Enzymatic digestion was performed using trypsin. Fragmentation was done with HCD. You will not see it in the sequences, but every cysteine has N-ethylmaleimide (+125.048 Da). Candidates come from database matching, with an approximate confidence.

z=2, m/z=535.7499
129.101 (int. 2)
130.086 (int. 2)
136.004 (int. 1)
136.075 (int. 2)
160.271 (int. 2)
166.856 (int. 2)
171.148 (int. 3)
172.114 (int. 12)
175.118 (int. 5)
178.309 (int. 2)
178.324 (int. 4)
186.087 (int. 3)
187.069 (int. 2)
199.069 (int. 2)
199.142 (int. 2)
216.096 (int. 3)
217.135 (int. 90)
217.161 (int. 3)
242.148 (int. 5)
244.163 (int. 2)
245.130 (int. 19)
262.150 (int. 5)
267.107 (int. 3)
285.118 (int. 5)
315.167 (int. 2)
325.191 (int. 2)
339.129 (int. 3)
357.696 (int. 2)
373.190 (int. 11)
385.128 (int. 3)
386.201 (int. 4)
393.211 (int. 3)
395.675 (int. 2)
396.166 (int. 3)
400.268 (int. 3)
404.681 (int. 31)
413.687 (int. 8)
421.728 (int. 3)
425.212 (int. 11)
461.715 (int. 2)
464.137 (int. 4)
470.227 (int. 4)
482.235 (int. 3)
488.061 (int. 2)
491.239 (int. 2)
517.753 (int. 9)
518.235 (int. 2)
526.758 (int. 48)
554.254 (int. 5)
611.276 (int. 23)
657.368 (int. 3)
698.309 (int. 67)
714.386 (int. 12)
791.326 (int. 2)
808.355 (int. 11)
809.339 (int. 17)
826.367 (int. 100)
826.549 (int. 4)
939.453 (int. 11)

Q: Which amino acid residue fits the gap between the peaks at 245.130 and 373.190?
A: Peak-to-peak difference 128.060; matches glutamine (Q), residue mass 128.059.

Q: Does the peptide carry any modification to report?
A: No, none to report.

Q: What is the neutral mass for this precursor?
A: 1069.485 Da, obtained as 2 × (m/z − 1.00728).

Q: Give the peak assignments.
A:
175.118 y1+ +R
262.150 y2+ +S
425.212 y3+ +Y
554.254 y4+ +E
611.276 y5+ +G
698.309 y6+ +S
826.367 y7+ +Q
413.687 y7++
939.453 y8+ +I
470.227 y8++
245.130 b2+ +MI
373.190 b3+ +Q
809.339 b7+
808.355 y7-H2O+
404.681 y7-H2O++
461.715 y8-NH3++
217.135 a2+
187.069 internal-GE
216.096 internal-QS
242.148 internal-IQ
386.201 internal-IQSG
136.075 Y immonium

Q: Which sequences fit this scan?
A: MIQSGEYSR
Probability correct: 0.99
Other possibilities: nothing close

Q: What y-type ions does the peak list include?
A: y1, y2, y3, y4, y5, y6, y7 and y8.